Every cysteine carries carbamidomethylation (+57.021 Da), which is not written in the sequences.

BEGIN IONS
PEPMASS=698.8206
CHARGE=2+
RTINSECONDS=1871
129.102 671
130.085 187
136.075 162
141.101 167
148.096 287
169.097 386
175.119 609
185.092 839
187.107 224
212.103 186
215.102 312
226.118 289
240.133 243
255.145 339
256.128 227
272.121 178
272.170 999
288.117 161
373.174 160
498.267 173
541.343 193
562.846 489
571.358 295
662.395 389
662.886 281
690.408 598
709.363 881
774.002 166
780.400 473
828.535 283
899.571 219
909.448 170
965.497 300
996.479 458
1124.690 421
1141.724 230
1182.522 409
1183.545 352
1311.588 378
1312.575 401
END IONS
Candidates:
#1 AE[Methyl]GESEAPNPEPR	85%
Mods: methylation on E2
Error: +0.0 ppm
Backbone bonds with an ion: 9 of 12
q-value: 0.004
Measured neutral mass: 1395.627 Da
Residues the ladder does not order: A1-E2, P8-N9, P10-E11
Fragment annotation: 175.119 -> y1, 272.170 -> y2, 498.267 -> y4, 709.363 -> y6, 780.400 -> y7, 909.448 -> y8, 996.479 -> y9, 1182.522 -> y11, 215.102 -> b2, 272.121 -> b3, 255.145 -> y2-NH3, 187.107 -> a2, 288.117 -> internal SEA

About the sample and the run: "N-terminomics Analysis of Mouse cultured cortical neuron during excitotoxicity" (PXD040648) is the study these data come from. Biological source: Mus musculus. RIPA lysates, acetone precipitation, reduction/alkylation, light/heavy formaldehyde dimethylation, 1:1 mixing, trypsin digestion, polyglycerol-aldehyde negative selection of N-terminal peptides (TAILS), SDB-RPS desalting, fractionation, LC-MS/MS on LTQ-Orbitrap. Sample details: strain: C57BL/6; material: primary cortical neurons (embryonic, 7 days in vitro); medium: neurobasal medium with B27; extract: N-terminal peptide enrichment (TAILS); fraction: fraction 1. The peptides come from proteins digested with trypsin. The spectra come from LTQ Orbitrap, and fragmentation was by HCD.